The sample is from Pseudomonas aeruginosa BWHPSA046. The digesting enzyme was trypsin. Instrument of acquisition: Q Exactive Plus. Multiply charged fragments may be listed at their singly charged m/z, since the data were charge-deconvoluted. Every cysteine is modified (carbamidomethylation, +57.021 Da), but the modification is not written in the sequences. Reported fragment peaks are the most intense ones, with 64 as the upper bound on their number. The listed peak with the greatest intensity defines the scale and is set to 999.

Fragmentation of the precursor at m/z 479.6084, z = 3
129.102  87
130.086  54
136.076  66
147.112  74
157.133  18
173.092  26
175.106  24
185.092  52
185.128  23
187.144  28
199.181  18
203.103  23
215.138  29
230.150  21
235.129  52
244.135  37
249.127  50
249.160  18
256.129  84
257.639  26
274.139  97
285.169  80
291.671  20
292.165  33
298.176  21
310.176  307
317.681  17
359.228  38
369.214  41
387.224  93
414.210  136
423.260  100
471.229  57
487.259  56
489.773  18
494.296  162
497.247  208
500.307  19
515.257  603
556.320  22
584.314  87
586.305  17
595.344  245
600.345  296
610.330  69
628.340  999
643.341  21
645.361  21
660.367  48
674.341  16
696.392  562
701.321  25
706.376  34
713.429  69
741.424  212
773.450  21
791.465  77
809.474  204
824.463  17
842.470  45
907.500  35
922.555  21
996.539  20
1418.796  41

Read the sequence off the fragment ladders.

The neutral mass of the precursor (m/z 479.6084, 3+) is 1435.803 Da.

Start at 19.018 (water plus a proton) and follow the y series from the C-terminus:
y1 147.112: +128.094 = K
y2 310.176: +163.064 = Y
y3 423.260: +113.084 = L/I
y4 494.296: +71.036 = A
y5 595.344: +101.048 = T
y6 696.392: +101.048 = T
y7 809.474: +113.082 = L/I
y8 922.555: +113.081 = L/I
Remaining mass between the last y ion and MH+: 514.26 = an open gap

Reading from the N-terminal end, the b series starts at a proton (1.007):
b2 285.169: +284.162 = a gap that may be Q + R (this step gives no order)
b3 414.210: +129.041 = E
b4 515.257: +101.047 = T
b5 628.340: +113.083 = L/I
b6 741.424: +113.084 = L/I
b7 842.470: +101.046 = T

The steps fix (284.162 Da)ETLLTTALYK, where a mass stands for residues that they leave open. Mass does not tell L from I, so L stands for either.

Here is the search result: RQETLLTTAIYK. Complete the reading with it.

284.162: RQ, 284.160 by calculation
The peptide's calculated mass is 1435.803 Da.

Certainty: 99%
Assigned peaks: 129.102 is y1-18; 130.086 is y1-17; 136.076 is imm(Y); 147.112 is y1; 157.133 is internal-AI-28; 173.092 is internal-TA; 175.106 is internal-TT-28; 185.092 is internal-TT-18; 185.128 is internal-AI; 187.144 is internal-TL-28; 203.103 is internal-TT; 215.138 is internal-TL; 249.127 is b4-18(2+); 256.129 is internal-TTA-18; 274.139 is internal-TTA; 285.169 is b2; 292.165 is y2-18; 298.176 is y5(2+); 310.176 is y2; 387.224 is internal-LTTA; 414.210 is b3; 423.260 is y3; 487.259 is a4; 494.296 is y4; 497.247 is b4-18; 515.257 is b4; 595.344 is y5; 600.345 is a5; 610.330 is b5-18; 628.340 is b5; 696.392 is y6; 713.429 is a6; 741.424 is b6; 791.465 is y7-18; 809.474 is y7; 824.463 is b7-18; 842.470 is b7; 922.555 is y8; 996.539 is b9-18